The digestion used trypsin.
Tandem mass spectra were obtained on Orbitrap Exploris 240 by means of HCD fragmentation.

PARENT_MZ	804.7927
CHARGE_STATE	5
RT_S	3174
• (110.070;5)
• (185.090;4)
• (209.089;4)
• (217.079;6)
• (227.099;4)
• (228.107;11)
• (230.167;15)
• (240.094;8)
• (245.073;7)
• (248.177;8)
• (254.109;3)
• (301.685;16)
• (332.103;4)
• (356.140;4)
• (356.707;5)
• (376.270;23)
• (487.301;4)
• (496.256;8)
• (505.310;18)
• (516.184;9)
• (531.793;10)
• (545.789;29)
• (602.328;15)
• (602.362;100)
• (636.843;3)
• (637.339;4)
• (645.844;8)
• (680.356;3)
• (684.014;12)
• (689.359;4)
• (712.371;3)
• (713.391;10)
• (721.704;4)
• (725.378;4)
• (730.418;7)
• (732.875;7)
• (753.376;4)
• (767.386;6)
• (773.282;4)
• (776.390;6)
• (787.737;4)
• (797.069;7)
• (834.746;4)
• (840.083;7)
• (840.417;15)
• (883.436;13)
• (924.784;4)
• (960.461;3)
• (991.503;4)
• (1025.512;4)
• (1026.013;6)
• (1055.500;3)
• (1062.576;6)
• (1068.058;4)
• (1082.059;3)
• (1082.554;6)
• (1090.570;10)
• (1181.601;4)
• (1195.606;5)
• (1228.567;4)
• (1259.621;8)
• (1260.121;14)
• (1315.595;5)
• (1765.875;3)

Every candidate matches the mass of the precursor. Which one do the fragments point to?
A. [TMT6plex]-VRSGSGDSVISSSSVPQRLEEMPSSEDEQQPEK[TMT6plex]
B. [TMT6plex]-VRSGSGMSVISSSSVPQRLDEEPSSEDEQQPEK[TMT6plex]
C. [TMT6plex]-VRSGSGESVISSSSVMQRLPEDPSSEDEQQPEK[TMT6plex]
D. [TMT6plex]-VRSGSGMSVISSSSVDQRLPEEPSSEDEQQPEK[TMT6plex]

D
A count of matched b and y ions gives 7 for A, 17 for B, 7 for C and 23 for D.

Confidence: confident
Annotation: 602.362 (y3), 545.789 (b9 2+), 376.270 (y1), 505.310 (y2), 301.685 (y3 2+), 602.328 (b10 2+), 230.167 (intact tag), 840.417 (b22 3+ M+1), 1260.121 (b22 2+ M+1), 883.436 (b16 2+), 684.014 (b18 3+), 1090.570 (b9), 713.391 (y4-NH3), 516.184 (internal-PSSED), 645.844 (b11 2+), 496.256 (b8 2+), 1259.621 (b22 2+), 840.083 (b22 3+), 245.073 (internal-ED), 730.418 (y4), 732.875 (b13 2+), 797.069 (b21 3+), 767.386 (b14-H2O 2+), 217.079 (internal-SE), 1026.013 (b18 2+ M+1), 1062.576 (a9), 776.390 (b14 2+), 1082.554 (b19 2+ M+1), 356.707 (y4-H2O 2+), 209.089 (internal-PE-H2O), 721.704 (b19 3+), 227.099 (internal-PE), 991.503 (b8), 185.090 (internal-PS), 356.140 (internal-PEE), 689.359 (b12 2+), 637.339 (b11-H2O 2+ M+1), 332.103 (internal-SED), 1025.512 (b18 2+), 487.301 (y2-H2O), 1055.500 (y16-NH3 2+), 1765.875 (b16), 636.843 (b11-H2O 2+), 680.356 (b12-H2O 2+), 1082.059 (b19 2+)